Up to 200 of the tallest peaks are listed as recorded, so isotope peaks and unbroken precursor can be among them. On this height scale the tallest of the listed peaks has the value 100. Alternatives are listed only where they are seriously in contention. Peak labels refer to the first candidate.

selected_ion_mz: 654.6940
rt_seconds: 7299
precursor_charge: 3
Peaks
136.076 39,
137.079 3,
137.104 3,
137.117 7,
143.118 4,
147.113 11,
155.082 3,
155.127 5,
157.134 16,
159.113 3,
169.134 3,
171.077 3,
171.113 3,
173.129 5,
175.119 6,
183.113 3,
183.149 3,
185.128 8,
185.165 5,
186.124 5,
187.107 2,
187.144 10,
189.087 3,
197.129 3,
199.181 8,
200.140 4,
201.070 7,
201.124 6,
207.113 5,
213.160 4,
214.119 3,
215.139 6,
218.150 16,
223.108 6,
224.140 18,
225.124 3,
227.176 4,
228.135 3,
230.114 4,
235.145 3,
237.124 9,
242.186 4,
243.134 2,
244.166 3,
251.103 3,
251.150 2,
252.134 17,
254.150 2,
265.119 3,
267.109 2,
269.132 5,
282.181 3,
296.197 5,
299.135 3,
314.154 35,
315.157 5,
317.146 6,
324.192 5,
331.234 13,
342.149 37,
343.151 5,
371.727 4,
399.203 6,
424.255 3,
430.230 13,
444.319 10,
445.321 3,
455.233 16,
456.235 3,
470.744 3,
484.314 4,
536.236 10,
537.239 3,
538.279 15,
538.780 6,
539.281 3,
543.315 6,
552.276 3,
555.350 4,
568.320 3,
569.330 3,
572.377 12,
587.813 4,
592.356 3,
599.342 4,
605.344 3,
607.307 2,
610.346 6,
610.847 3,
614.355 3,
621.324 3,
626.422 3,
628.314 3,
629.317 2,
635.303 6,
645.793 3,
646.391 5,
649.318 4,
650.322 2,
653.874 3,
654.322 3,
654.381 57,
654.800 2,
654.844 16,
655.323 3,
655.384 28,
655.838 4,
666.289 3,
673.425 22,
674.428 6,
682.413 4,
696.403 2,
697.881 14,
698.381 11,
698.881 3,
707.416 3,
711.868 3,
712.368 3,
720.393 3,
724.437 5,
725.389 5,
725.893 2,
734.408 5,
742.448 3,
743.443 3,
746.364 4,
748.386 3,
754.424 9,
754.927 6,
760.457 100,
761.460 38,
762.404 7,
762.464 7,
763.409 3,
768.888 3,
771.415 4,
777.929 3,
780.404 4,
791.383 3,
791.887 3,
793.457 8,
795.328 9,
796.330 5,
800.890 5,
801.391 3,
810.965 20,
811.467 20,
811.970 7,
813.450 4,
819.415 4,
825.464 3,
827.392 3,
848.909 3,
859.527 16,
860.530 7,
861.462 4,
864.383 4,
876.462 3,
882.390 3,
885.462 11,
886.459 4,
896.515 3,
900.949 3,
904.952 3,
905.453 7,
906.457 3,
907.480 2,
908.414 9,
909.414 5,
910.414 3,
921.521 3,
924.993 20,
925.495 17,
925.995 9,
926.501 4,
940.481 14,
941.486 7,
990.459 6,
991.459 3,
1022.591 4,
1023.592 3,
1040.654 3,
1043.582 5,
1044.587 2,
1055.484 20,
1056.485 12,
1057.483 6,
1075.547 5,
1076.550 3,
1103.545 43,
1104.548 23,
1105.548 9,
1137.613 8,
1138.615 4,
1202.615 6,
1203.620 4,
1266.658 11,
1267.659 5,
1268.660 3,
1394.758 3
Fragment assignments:
136.076	imm Y
137.079	imm Y isotope
147.113	y1
157.134	int. IA-CO
159.113	int. VS-CO
171.077	int. ST-H2O
185.128	int. IA
187.107	int. VS
189.087	int. ST
199.181	int. LL-CO
200.140	y2-H2O
201.124	y2-NH3
218.150	y2
227.176	int. LL
230.114	int. TQ
242.186	int. LK
299.135	int. STQ-H2O
314.154	a2
315.157	a2 isotope
317.146	int. STQ
331.234	y3
342.149	b2
343.151	b2 isotope
371.727	y7-H2O++
430.230	int. STQI
444.319	y4
445.321	y4 isotope
455.233	b3
456.235	b3 isotope
470.744	b7++
484.314	int. LLKE
536.236	int. KEDY
537.239	int. KEDY isotope
552.276	b8++
555.350	y5-NH3
568.320	b4
572.377	y5
673.425	y6
674.428	y6 isotope
697.881	y12++
698.381	y12++ isotope
698.881	y12++ 2nd isotope
742.448	y7-H2O
754.424	y13++
754.927	y13++ isotope
760.457	y7
761.460	y7 isotope
762.464	y7 2nd isotope
810.965	y14++
811.467	y14++ isotope
811.970	y14++ 2nd isotope
859.527	y8
860.530	y8 isotope
924.993	y15++
925.495	y15++ isotope
925.995	y15++ 2nd isotope
926.501	y15++ 3rd isotope
940.481	b7
941.486	b7 isotope
1022.591	y9
1023.592	y9 isotope
1075.547	a8
1076.550	a8 isotope
1103.545	b8
1104.548	b8 isotope
1105.548	b8 2nd isotope
1137.613	y10
1138.615	y10 isotope
1202.615	b9
1203.620	b9 isotope
1266.658	y11
1267.659	y11 isotope
1268.660	y11 2nd isotope
1394.758	y12
Plausible peptides:
  LC[+125.0477]LLKEDYVSTQIIAK (prob. 0.99)
Monoisotopic mass: 1961.0544 Da
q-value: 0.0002
Protein match: GH11341p (Rpn5, Q9V3Z4)
Position in protein: 192-207
Organism: Drosophila melanogaster

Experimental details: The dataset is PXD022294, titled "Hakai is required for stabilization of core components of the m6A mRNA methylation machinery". Taxon: Drosophila melanogaster. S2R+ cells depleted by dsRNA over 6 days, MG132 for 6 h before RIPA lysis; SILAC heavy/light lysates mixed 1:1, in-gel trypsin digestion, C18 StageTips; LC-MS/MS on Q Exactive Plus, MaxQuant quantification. Experimental condition: strain: S2R+; material: cells; silac mix: Hakai knockdown (heavy) vs lacZ control knockdown (light), forward. Proteolytic enzyme: trypsin. Instrument and fragmentation method: Q Exactive Plus, HCD.